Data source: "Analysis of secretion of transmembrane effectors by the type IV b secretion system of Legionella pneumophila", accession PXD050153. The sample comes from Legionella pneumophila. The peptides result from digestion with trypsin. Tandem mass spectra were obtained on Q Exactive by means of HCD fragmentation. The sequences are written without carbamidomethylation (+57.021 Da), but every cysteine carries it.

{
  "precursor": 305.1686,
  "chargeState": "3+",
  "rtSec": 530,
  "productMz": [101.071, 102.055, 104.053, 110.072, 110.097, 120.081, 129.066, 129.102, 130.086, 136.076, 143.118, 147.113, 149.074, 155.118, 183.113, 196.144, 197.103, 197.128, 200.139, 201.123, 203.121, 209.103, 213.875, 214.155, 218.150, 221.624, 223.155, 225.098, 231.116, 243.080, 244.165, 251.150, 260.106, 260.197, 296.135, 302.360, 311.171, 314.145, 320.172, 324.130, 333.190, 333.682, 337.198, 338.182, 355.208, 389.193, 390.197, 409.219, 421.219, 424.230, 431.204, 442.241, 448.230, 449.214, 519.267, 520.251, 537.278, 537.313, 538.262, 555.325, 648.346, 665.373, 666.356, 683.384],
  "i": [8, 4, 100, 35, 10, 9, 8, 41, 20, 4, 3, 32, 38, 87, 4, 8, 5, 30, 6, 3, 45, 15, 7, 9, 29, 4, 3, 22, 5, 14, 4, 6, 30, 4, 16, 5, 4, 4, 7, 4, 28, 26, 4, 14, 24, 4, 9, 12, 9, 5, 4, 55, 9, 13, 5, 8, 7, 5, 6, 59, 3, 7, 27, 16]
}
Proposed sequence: VMQISHAK
Assignment confidence: 99%
Modifications: none; Molecular formula: C39H68N12O11S; Monoisotopic mass: 912.4851 Da; Mass error: -1.3 ppm; Share of listed intensity explained: 66%; Bond coverage: 6 of 7; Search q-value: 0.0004; Protein: Tol-Pal system protein TolQ (tolQ, A0A2S6ERX1); Organism: Legionella pneumophila; Residues the ladder does not order: V1-M2
Annotation:
147.113  y1
218.150  y2
355.208  y3
442.241  y4
221.624  y4 2+
555.325  y5
683.384  y6
231.116  b2
129.102  y1-H2O
130.086  y1-NH3
200.139  y2-H2O
201.123  y2-NH3
337.198  y3-H2O
338.182  y3-NH3
424.230  y4-H2O
537.313  y5-H2O
665.373  y6-H2O
666.356  y6-NH3
333.190  y6-H2O 2+
333.682  y6-NH3 2+
203.121  a2
197.103  internal-SH-CO
209.103  internal-HA
225.098  internal-SH
260.106  internal-MQ
296.135  internal-SHA
409.219  internal-ISHA
101.071  immonium Q
104.053  immonium M
110.072  immonium H